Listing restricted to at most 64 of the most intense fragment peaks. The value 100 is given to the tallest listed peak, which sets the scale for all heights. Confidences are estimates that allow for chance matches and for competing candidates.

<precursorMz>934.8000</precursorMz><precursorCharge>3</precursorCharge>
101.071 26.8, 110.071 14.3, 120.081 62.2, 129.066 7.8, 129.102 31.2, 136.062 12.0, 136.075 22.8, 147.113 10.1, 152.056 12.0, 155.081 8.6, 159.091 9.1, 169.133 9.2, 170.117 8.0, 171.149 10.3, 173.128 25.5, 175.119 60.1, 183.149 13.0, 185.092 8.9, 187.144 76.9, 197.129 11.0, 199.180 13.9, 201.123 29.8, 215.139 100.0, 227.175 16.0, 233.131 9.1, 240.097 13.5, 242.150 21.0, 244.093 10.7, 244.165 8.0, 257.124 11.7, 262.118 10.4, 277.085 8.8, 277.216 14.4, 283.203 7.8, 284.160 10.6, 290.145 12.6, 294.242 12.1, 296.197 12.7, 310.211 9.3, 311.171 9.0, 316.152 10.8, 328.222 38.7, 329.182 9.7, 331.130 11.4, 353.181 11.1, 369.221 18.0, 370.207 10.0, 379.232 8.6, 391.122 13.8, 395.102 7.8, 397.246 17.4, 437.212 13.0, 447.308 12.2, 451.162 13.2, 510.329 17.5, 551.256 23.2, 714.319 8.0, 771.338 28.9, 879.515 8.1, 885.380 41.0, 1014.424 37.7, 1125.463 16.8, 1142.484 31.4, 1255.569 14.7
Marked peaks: 175.119 y1 | 290.145 y2 | 437.212 y3 | 551.256 y4 | 714.319 y5 | 771.338 y6 | 885.380 y7 | 1014.424 y8 | 1142.484 y9 | 1255.569 y10 | 215.139 b2 | 328.222 b3 | 1125.463 y9-NH3 | 197.129 b2-H2O | 310.211 b3-H2O | 510.329 b5-H2O | 187.144 a2 | 173.128 int LS-CO | 199.180 int LI-CO | 201.123 int LS | 227.175 int LI | 242.150 int LQ | 244.093 int NE | 257.124 int QQ | 262.118 int FN | 277.085 int EM[Oxidation] | 311.171 int SLQ-H2O | 329.182 int SLQ | 370.207 int LQQ | 101.071 immonium Q | 120.081 immonium F | 136.075 immonium Y
Proposed sequence: TLILSLQQLFNEM[Oxidation]IQENGYNFDR (confident)
Elemental formula: C124H192N32O40S; Calculated mass: 2801.3694 Da; Precursor error: +3.1 ppm; Protein match: Cohesin subunit SA-2 (STAG2, Q8N3U4); Observed mass: 2801.378 Da

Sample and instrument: Sample: Homo sapiens. Conditions of this sample: material: peripheral blood mononuclear cells; treatment: inflammatory stimulation; extract: nuclear proteins; method: Q Exactive LC-MS/MS. The peptides result from digestion with trypsin. The method of fragmentation was HCD.